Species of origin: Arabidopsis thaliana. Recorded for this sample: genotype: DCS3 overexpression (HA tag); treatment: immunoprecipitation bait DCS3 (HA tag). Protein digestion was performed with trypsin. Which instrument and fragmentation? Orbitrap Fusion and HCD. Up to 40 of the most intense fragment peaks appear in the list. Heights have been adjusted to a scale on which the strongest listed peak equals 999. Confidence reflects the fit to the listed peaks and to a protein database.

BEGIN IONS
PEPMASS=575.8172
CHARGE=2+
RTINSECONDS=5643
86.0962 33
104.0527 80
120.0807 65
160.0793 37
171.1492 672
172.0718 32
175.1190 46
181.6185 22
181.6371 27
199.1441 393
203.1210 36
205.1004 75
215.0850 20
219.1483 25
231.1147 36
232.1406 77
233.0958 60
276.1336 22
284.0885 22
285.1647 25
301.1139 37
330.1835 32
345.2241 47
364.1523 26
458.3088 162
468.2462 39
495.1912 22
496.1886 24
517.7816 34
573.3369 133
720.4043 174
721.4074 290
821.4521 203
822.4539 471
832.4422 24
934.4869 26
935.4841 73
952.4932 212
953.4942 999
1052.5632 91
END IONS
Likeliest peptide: VVMTFDLIGR
How sure: 99%
PTMs: none; Molecular formula: C52H87N13O14S; Theoretical neutral mass: 1149.6216 Da; Cleavages seen: 8 of 9; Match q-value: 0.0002; Neutral mass: 1149.620 Da
Interpreted peaks: a2 (171.15); b2 (199.14); y8 (952.49); y7 (821.45); y6 (720.40); y4 (458.31); y5 (573.34); Imm-M (104.05); y2 (232.14); internal MT-CO (205.10); Imm-F (120.08); internal MT (233.10); y3 (345.22); y1 (175.12); internal VM-CO (203.12); internal VM (231.11); Imm-L/I (86.10); b3 (330.18); y8-H2O (934.49); internal TFD (364.15); internal MTFD (495.19); internal MT-H2O (215.09)